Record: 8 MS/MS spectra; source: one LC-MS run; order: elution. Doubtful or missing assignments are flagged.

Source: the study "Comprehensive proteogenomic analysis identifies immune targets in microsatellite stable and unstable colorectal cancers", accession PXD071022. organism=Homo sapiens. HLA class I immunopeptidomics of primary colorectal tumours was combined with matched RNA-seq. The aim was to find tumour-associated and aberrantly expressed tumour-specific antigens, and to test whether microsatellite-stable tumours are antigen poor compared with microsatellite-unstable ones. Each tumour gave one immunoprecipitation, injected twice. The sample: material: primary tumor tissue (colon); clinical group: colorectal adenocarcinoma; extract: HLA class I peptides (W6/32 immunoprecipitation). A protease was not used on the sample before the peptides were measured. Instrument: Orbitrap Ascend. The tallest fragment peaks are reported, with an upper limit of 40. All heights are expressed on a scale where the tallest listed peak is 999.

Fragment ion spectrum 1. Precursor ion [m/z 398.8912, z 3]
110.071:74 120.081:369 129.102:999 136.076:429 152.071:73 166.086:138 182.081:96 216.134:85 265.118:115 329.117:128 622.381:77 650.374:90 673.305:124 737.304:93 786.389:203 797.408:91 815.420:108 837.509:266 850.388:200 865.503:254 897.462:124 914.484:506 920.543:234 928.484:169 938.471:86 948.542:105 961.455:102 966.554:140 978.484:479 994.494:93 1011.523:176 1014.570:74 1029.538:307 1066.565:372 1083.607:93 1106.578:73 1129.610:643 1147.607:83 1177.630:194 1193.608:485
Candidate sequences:
1. KKSDRRELY, 70%
Ion assignments:
110.071 74 unassigned
120.081 369 unassigned
129.102 999 b2^2
136.076 429 imm. Y
152.071 73 unassigned
166.086 138 unassigned
182.081 96 y1
216.134 85 unassigned
265.118 115 unassigned
329.117 128 unassigned
622.381 77 unassigned
650.374 90 unassigned
673.305 124 unassigned
737.304 93 unassigned
786.389 203 unassigned
797.408 91 unassigned
815.420 108 unassigned
837.509 266 unassigned
850.388 200 unassigned
865.503 254 unassigned
897.462 124 unassigned
914.484 506 unassigned
920.543 234 unassigned
928.484 169 unassigned
938.471 86 y7
948.542 105 unassigned
961.455 102 unassigned
966.554 140 unassigned
978.484 479 unassigned
994.494 93 unassigned
1011.523 176 unassigned
1014.570 74 unassigned
1029.538 307 unassigned
1066.565 372 y8
1083.607 93 unassigned
1106.578 73 unassigned
1129.610 643 unassigned
1147.607 83 unassigned
1177.630 194 unassigned
1193.608 485 unassigned
Probable co-eluting peptide: SKKIDRHM(+15.99)Y/3 at m/z 398.54, with 216.134 b2, 329.117 y2, 737.304 y5, 850.388 y6, 865.503 b7, 978.484 y7, 1106.578 y8

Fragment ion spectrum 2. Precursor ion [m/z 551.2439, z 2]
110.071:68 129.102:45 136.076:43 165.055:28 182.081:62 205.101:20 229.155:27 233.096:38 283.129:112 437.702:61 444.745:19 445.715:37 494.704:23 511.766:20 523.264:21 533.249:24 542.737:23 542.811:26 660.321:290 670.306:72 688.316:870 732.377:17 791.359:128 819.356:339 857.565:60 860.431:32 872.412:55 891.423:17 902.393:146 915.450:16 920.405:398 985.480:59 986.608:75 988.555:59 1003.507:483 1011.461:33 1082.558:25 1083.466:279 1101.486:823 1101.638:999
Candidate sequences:
1. RGYSSHMTY, 90%
Cleavages seen: 3 of 8 | Taxon: Homo sapiens
Ion assignments:
110.071 68 imm. H
129.102 45 unassigned
136.076 43 imm. Y
165.055 28 unassigned
182.081 62 y1
205.101 20 unassigned
229.155 27 unassigned
233.096 38 unassigned
283.129 112 y2
437.702 61 unassigned
444.745 19 unassigned
445.715 37 unassigned
494.704 23 unassigned
511.766 20 unassigned
523.264 21 unassigned
533.249 24 b5-H2O
542.737 23 unassigned
542.811 26 unassigned
660.321 290 a6
670.306 72 b6-H2O
688.316 870 b6
732.377 17 unassigned
791.359 128 a7
819.356 339 b7
857.565 60 unassigned
860.431 32 unassigned
872.412 55 unassigned
891.423 17 unassigned
902.393 146 b8-H2O
915.450 16 unassigned
920.405 398 b8
985.480 59 unassigned
986.608 75 unassigned
988.555 59 unassigned
1003.507 483 unassigned
1011.461 33 unassigned
1082.558 25 unassigned
1083.466 279 unassigned
1101.486 823 precursor
1101.638 999 unassigned

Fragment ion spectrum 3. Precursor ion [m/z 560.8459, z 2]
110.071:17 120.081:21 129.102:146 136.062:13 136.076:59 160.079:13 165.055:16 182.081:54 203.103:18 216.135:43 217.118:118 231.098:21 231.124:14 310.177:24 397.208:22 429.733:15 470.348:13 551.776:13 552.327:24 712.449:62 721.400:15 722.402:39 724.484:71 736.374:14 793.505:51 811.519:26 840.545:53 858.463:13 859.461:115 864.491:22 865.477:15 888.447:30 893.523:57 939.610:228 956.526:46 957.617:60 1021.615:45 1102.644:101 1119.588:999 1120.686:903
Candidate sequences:
1. VKNRLLSKY, 99%
Cleavages seen: 5 of 8 | Taxon: Homo sapiens
Ion assignments:
110.071 17 unassigned
120.081 21 unassigned
129.102 146 unassigned
136.062 13 unassigned
136.076 59 imm. Y
160.079 13 unassigned
165.055 16 unassigned
182.081 54 y1
203.103 18 unassigned
216.135 43 unassigned
217.118 118 unassigned
231.098 21 unassigned
231.124 14 unassigned
310.177 24 y2
397.208 22 y3
429.733 15 unassigned
470.348 13 unassigned
551.776 13 unassigned
552.327 24 precursor-NH3^2
712.449 62 unassigned
721.400 15 unassigned
722.402 39 unassigned
724.484 71 b6
736.374 14 unassigned
793.505 51 b7-H2O
811.519 26 b7
840.545 53 unassigned
858.463 13 unassigned
859.461 115 unassigned
864.491 22 unassigned
865.477 15 unassigned
888.447 30 unassigned
893.523 57 y7
939.610 228 b8
956.526 46 unassigned
957.617 60 unassigned
1021.615 45 y8
1102.644 101 unassigned
1119.588 999 unassigned
1120.686 903 precursor

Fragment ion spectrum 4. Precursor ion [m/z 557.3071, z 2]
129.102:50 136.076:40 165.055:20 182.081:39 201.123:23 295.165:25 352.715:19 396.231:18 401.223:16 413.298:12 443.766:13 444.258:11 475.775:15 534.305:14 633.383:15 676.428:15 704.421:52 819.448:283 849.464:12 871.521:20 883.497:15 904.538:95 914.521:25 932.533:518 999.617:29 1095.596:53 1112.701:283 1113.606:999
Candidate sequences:
1. RKKGYADLY, 99%
Cleavages seen: 5 of 8 | Taxon: Homo sapiens
Ion assignments:
129.102 50 unassigned
136.076 40 imm. Y
165.055 20 unassigned
182.081 39 y1
201.123 23 unassigned
295.165 25 y2
352.715 19 b6^2
396.231 18 unassigned
401.223 16 b7-H2O^2
413.298 12 b3
443.766 13 unassigned
444.258 11 unassigned
475.775 15 unassigned
534.305 14 unassigned
633.383 15 b5
676.428 15 a6
704.421 52 b6
819.448 283 b7
849.464 12 unassigned
871.521 20 unassigned
883.497 15 unassigned
904.538 95 a8
914.521 25 b8-H2O
932.533 518 b8
999.617 29 unassigned
1095.596 53 unassigned
1112.701 283 unassigned
1113.606 999 precursor

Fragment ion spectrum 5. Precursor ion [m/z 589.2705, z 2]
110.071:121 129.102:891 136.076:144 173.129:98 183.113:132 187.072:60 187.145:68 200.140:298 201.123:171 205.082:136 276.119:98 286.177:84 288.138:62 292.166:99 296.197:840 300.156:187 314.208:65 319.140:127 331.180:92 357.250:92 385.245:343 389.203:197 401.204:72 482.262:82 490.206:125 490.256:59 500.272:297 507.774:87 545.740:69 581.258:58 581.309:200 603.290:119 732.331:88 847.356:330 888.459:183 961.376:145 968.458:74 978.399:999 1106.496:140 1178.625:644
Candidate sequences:
1. AKMDEIGNHY, 99%
Cleavages seen: 7 of 9 | Taxon: Homo sapiens
Ion assignments:
110.071 121 imm. H
129.102 891 unassigned
136.076 144 imm. Y
173.129 98 unassigned
183.113 132 b2-NH3
187.072 60 unassigned
187.145 68 unassigned
200.140 298 b2
201.123 171 unassigned
205.082 136 unassigned
276.119 98 unassigned
286.177 84 unassigned
288.138 62 unassigned
292.166 99 unassigned
296.197 840 unassigned
300.156 187 internal EIG
314.208 65 unassigned
319.140 127 y2
331.180 92 b3
357.250 92 unassigned
385.245 343 unassigned
389.203 197 unassigned
401.204 72 unassigned
482.262 82 unassigned
490.206 125 y4
490.256 59 unassigned
500.272 297 unassigned
507.774 87 unassigned
545.740 69 unassigned
581.258 58 unassigned
581.309 200 unassigned
603.290 119 y5
732.331 88 y6
847.356 330 y7
888.459 183 unassigned
961.376 145 y8-NH3
968.458 74 unassigned
978.399 999 y8
1106.496 140 y9
1178.625 644 unassigned

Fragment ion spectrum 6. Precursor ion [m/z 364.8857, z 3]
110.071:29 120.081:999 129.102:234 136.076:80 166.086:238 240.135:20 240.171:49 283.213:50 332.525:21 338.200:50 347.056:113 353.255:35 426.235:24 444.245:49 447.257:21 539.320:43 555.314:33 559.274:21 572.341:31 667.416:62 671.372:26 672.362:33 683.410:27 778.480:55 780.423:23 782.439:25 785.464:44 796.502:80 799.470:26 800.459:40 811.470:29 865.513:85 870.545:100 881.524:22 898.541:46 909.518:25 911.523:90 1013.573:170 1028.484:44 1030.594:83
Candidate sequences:
1. KKISDKLNF, 90%
Cleavages seen: 3 of 8 | Taxon: Homo sapiens
Ion assignments:
110.071 29 unassigned
120.081 999 imm. F
129.102 234 b2^2
136.076 80 unassigned
166.086 238 y1
240.135 20 unassigned
240.171 49 b2-NH3
283.213 50 unassigned
332.525 21 unassigned
338.200 50 unassigned
347.056 113 unassigned
353.255 35 b3-NH3
426.235 24 unassigned
444.245 49 internal KISD
447.257 21 unassigned
539.320 43 unassigned
555.314 33 b5-NH3
559.274 21 unassigned
572.341 31 b5
667.416 62 unassigned
671.372 26 unassigned
672.362 33 unassigned
683.410 27 b6-NH3
778.480 55 unassigned
780.423 23 unassigned
782.439 25 unassigned
785.464 44 unassigned
796.502 80 b7-NH3
799.470 26 unassigned
800.459 40 unassigned
811.470 29 unassigned
865.513 85 unassigned
870.545 100 unassigned
881.524 22 unassigned
898.541 46 unassigned
909.518 25 unassigned
911.523 90 unassigned
1013.573 170 unassigned
1028.484 44 unassigned
1030.594 83 unassigned

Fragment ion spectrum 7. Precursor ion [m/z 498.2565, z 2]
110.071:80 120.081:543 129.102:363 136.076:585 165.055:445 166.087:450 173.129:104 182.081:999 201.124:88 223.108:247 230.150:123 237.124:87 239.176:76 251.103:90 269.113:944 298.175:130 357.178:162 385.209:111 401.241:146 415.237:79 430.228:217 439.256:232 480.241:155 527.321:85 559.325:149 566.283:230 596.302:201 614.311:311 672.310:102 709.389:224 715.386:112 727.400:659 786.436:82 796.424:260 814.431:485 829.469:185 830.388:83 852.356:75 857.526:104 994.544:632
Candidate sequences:
1. TKAEPSISY, 99%
Cleavages seen: 5 of 8 | Taxon: Homo sapiens
Ion assignments:
110.071 80 unassigned
120.081 543 unassigned
129.102 363 unassigned
136.076 585 imm. Y
165.055 445 unassigned
166.087 450 unassigned
173.129 104 internal SI-CO
182.081 999 y1
201.124 88 internal SI
223.108 247 unassigned
230.150 123 b2
237.124 87 unassigned
239.176 76 unassigned
251.103 90 y2-H2O
269.113 944 y2
298.175 130 internal PSI
357.178 162 unassigned
385.209 111 internal PSIS
401.241 146 unassigned
415.237 79 unassigned
430.228 217 b4
439.256 232 unassigned
480.241 155 unassigned
527.321 85 unassigned
559.325 149 unassigned
566.283 230 y5
596.302 201 b6-H2O
614.311 311 b6
672.310 102 unassigned
709.389 224 b7-H2O
715.386 112 unassigned
727.400 659 b7
786.436 82 a8
796.424 260 b8-H2O
814.431 485 b8
829.469 185 unassigned
830.388 83 unassigned
852.356 75 unassigned
857.526 104 unassigned
994.544 632 unassigned

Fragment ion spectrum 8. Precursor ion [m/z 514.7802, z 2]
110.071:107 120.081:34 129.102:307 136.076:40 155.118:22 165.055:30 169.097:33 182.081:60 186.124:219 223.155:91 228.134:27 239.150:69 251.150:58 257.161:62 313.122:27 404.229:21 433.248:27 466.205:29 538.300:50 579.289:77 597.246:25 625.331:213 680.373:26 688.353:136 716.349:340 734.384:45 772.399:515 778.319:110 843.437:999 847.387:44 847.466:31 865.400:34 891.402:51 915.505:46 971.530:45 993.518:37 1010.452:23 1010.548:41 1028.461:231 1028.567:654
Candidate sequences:
1. GKAFSLRSY, 75%
2. GKAFSRISY, 25%
Ion assignments (first sequence):
110.071 107 unassigned
120.081 34 imm. F
129.102 307 unassigned
136.076 40 imm. Y
155.118 22 unassigned
165.055 30 unassigned
169.097 33 b2-NH3
182.081 60 y1
186.124 219 b2
223.155 91 unassigned
228.134 27 unassigned
239.150 69 b3-H2O
251.150 58 unassigned
257.161 62 b3
313.122 27 unassigned
404.229 21 b4
433.248 27 unassigned
466.205 29 unassigned
538.300 50 y4
579.289 77 unassigned
597.246 25 unassigned
625.331 213 y5
680.373 26 unassigned
688.353 136 unassigned
716.349 340 unassigned
734.384 45 unassigned
772.399 515 y6
778.319 110 unassigned
843.437 999 y7
847.387 44 unassigned
847.466 31 unassigned
865.400 34 unassigned
891.402 51 unassigned
915.505 46 unassigned
971.530 45 y8
993.518 37 unassigned
1010.452 23 unassigned
1010.548 41 unassigned
1028.461 231 unassigned
1028.567 654 unassigned
Probable co-eluting peptide: HIDVGGHMY/2 at m/z 514.74, with 251.150 b2, 313.122 y2, 579.289 b6, 716.349 b7, 778.319 y7, 847.387 b8, 891.402 y8